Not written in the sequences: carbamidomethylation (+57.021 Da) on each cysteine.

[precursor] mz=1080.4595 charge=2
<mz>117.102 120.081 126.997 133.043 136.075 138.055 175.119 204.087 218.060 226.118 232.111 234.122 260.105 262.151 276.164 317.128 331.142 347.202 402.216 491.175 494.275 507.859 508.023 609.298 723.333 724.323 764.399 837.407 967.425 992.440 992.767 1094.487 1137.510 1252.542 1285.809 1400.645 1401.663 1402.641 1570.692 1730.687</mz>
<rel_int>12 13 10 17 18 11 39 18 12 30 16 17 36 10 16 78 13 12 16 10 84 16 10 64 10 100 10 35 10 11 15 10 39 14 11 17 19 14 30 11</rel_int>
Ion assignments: 175.119 = y1+ +R | 276.164 = y2+ +T | 347.202 = y3+ +A | 494.275 = y4+ +F | 609.298 = y5+ +D | 724.323 = y6+ +N(+0.98) | 837.407 = y7+ +I | 1137.510 = y10+ +DNA | 1252.542 = y11+ +D | 1570.692 = y14+ +GNF | 1730.687 = y15+ +C | 260.105 = b2+ +VC | 317.128 = b3+ +G | 232.111 = a2+ | 218.060 = int. CG | 331.142 = int. CGL | 491.175 = int. CGLC | 120.081 = imm(F) | 133.043 = imm(C(cam))
Putative peptide: VCGLCGNFDDNAIN(+0.98)DFATR
Match confidence: 0.99
Elemental formula: C89H134N26O33S2; Theoretical neutral mass: 2158.9048 Da; Bonds covered: 13 of 18; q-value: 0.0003; From protein: Mucin-5B (MUC5B, Q9HC84); Location: 1022-1040; Protein's organism: Homo sapiens; Measured neutral mass: 2158.904 Da

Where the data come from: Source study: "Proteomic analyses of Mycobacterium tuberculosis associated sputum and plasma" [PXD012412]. Species listed for the study: Mycobacterium tuberculosis and Homo sapiens. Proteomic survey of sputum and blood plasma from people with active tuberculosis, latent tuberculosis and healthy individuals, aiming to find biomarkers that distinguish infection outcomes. Conditions of this sample: extract: FASP tryptic digest. Enzyme used for proteolysis: trypsin. The peptide ions were fragmented by HCD; the mass spectrometer was Q Exactive.